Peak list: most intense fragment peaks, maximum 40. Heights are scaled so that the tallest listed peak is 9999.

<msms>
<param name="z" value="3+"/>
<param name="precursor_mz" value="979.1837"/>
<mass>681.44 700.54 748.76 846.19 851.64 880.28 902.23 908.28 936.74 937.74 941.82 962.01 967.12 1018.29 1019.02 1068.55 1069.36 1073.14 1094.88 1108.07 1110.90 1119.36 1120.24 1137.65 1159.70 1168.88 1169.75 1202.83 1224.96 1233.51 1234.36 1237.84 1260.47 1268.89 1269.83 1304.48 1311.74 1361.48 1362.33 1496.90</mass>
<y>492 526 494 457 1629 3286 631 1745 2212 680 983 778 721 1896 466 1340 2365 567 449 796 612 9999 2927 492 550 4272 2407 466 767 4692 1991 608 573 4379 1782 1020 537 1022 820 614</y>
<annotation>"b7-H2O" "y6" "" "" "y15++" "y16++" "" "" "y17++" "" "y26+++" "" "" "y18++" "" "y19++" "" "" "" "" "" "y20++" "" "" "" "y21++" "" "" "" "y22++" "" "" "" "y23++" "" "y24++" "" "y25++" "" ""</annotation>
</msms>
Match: LTNAAEVTTYIGGEGHNLQEHSVILIR (confident)
Modifications: none | Elemental formula: C128H207N37O42 | Calculated mass: 2934.5199 Da | Precursor error: +3.2 ppm | Matched intensity: 60% | Bond coverage: 13 of 26 | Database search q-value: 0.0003 | Neutral mass: 2934.529 Da | Residues the ladder does not order: G13-H21, S22-R27

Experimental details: Species listed for the study: Bathymodiolus thermophilus and Bathymodiolus azoricus. The sample: material: gill tissue. Protein cleavage by trypsin. The fragment scans are low resolution (about ±0.5 m/z).